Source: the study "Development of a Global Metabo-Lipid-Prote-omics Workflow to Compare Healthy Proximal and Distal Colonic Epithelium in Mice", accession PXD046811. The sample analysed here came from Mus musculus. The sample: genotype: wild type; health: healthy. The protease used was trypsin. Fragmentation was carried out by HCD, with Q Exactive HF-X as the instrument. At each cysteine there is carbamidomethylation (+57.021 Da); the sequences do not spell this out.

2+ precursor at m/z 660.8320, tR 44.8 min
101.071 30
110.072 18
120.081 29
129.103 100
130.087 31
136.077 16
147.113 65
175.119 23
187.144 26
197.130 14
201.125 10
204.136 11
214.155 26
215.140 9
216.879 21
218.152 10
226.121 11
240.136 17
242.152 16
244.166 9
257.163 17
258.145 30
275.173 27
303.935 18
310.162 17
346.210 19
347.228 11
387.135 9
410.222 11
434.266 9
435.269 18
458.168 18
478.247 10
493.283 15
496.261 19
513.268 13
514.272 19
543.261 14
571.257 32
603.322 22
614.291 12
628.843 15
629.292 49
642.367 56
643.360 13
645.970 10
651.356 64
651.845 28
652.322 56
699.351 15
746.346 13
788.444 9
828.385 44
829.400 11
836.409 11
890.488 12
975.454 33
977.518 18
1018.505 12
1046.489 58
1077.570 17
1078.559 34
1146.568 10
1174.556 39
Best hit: DLNRAEEFAQK, 0.99
PTMs: none; Elemental formula: C56H89N17O20; Precursor error: +1.9 ppm; Protein match: Trans-1,2-dihydrobenzene-1,2-diol dehydrogenase (Dhdh, Q9DBB8); Protein's organism: Mus musculus; Stretches of unproven order: L2-E6
Peak labels:
101.071 30 immonium Q
110.072 18 unknown
120.081 29 immonium F
129.103 100 y1-H2O
130.087 31 y1-NH3
136.077 16 unknown
147.113 65 y1
175.119 23 unknown
187.144 26 unknown
197.130 14 unknown
201.125 10 a2
204.136 11 unknown
214.155 26 unknown
215.140 9 unknown
216.879 21 unknown
218.152 10 unknown
226.121 11 unknown
240.136 17 unknown
242.152 16 unknown
244.166 9 unknown
257.163 17 y2-H2O
258.145 30 y2-NH3
275.173 27 y2
303.935 18 unknown
310.162 17 unknown
346.210 19 y3
347.228 11 unknown
387.135 9 unknown
410.222 11 unknown
434.266 9 unknown
435.269 18 unknown
458.168 18 unknown
478.247 10 unknown
493.283 15 y4
496.261 19 unknown
513.268 13 unknown
514.272 19 unknown
543.261 14 unknown
571.257 32 unknown
603.322 22 y10(2+)
614.291 12 unknown
628.843 15 unknown
629.292 49 unknown
642.367 56 unknown
643.360 13 unknown
645.970 10 unknown
651.356 64 unknown
651.845 28 unknown
652.322 56 parent-NH3(2+)
699.351 15 b6
746.346 13 unknown
788.444 9 unknown
828.385 44 b7
829.400 11 unknown
836.409 11 unknown
890.488 12 unknown
975.454 33 b8
977.518 18 unknown
1018.505 12 a9
1046.489 58 b9
1077.570 17 unknown
1078.559 34 unknown
1146.568 10 unknown
1174.556 39 b10